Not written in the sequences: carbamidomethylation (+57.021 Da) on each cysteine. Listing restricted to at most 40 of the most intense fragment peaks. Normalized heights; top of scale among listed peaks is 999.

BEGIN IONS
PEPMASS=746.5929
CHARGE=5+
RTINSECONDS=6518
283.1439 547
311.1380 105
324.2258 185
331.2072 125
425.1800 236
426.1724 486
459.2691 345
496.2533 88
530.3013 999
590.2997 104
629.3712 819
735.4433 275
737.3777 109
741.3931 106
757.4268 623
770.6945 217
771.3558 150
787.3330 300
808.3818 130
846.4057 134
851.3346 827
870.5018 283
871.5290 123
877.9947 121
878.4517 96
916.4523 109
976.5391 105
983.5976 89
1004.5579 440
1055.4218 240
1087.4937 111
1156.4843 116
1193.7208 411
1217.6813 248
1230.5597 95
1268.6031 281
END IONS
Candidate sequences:
1. YFNVAGAKPDGSIGEDHSPETHLLPIILQVAQGVR (prob. 90%)
Modifications: none
Calculated monoisotopic mass: 3727.9322 Da
Mass error: -1.1 ppm
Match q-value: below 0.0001
Source protein: UDP-glucose 4-epimerase (galE, P96995)
Residues: 170-204
Species: Streptococcus mutans
Neutral mass: 3727.928 Da
Order not shown by the fragments: Y1-F2, V4-L23, P25-I26, G33-R35
Fragment ions: a2 = 283.1439; b2 = 311.1380; int. LLP = 324.2258; y3 = 331.2072; b3 = 425.1800; y4 = 459.2691; y5 = 530.3013; y6 = 629.3712; y7 = 757.4268; b23(3+) = 808.3818; y8 = 870.5018; y9 = 983.5976; y11 = 1193.7208; b24(2+) = 1268.6031

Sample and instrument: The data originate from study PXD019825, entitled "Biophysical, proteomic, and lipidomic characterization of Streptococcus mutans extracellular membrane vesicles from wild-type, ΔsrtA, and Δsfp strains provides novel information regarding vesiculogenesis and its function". The sample comes from Streptococcus mutans serotype C. Conditions of this sample: material: cytoplasmic membrane; medium: Terleckyj defined medium; genotype: srtA deletion. Proteins were cut into peptides with trypsin. Data were collected on Q Exactive HF.